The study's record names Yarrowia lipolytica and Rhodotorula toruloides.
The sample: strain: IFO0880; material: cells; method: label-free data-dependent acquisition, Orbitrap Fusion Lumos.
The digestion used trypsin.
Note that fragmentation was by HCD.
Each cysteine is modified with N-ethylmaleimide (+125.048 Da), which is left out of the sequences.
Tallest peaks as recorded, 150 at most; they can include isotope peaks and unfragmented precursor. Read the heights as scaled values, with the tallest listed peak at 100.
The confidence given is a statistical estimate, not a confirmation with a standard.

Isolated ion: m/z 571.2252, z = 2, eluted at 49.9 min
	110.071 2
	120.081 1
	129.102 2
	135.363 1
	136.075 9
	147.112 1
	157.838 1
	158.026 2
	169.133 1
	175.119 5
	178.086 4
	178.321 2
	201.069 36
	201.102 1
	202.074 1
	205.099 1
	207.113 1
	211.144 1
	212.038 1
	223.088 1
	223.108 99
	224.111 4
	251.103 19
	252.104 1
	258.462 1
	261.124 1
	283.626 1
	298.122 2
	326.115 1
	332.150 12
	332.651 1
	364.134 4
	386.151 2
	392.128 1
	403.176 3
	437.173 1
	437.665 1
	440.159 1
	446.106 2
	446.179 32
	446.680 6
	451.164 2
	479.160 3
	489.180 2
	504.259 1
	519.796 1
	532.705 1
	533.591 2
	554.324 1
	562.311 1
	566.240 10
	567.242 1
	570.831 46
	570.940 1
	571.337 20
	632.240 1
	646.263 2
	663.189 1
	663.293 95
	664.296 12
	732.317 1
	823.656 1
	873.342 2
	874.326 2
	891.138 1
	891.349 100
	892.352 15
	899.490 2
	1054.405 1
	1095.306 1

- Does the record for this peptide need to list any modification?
  Modifications to report: none.

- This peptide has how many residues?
  7 residues.

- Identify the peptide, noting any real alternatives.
  1. SYCPYCR	0.99

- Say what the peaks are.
  136.075 immonium Y, 175.119 y1, 223.108 a2, 224.111 a2 M+1, 251.103 b2, 252.104 b2 M+1, 261.124 int. PY, 298.122 int. CP-CO, 326.115 int. CP, 332.150 y4(2+), 332.651 y4(2+) M+1, 364.134 int. YC-CO, 386.151 y2-NH3, 392.128 int. YC, 403.176 y2, 437.665 y5-NH3(2+), 446.179 y5(2+), 446.680 y5(2+) M+1, 451.164 a3, 479.160 b3, 489.180 int. YCP, 566.240 y3, 567.242 y3 M+1, 646.263 y4-NH3, 663.293 y4, 664.296 y4 M+1, 874.326 y5-NH3, 891.349 y5, 892.352 y5 M+1, 1054.405 y6

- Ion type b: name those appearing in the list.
  b2 and b3.